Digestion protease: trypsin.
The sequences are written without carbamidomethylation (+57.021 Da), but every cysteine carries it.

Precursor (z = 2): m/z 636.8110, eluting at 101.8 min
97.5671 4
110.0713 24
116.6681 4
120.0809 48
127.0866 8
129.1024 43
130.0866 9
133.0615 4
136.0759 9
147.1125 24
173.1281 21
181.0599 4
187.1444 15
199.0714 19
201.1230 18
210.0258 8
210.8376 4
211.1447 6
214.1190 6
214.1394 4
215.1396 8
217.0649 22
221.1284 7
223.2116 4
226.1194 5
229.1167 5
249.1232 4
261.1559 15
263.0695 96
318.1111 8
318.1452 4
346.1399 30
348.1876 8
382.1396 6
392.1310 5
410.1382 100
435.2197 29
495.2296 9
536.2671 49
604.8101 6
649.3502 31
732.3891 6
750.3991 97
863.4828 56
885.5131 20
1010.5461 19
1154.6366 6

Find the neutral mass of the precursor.
The expression (m/z − 1.00728) × 2 evaluates to 1271.607 Da.

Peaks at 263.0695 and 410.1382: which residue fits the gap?
A difference of 147.0687 is observed; it matches phenylalanine (F), residue mass 147.0684.

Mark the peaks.
| m/z | ion |
|---|---|
| 147.1125 | y1 +K |
| 261.1559 | y2 +N |
| 348.1876 | y3 +S |
| 435.2197 | y4 +S |
| 536.2671 | y5 +T |
| 649.3502 | y6 +I |
| 750.3991 | y7 +T |
| 863.4828 | y8 +I |
| 1010.5461 | y9 +F |
| 263.0695 | b2 +M[+15.9949]D |
| 410.1382 | b3 +F |
| 129.1024 | y1-18 |
| 130.0866 | y1-17 |
| 732.3891 | y7-18 |
| 199.0714 | b2-64 |
| 346.1399 | b3-64 |
| 392.1310 | b3-18 |
| 382.1396 | a3 |
| 604.8101 | prec-64^2+ |
| 187.1444 | int. IT-28 |
| 215.1396 | int. IT |
| 120.0809 | imm. F |

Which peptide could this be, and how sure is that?
M[+15.9949]DFITITSSNK
Probability correct: 99%

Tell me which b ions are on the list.
b2 and b3.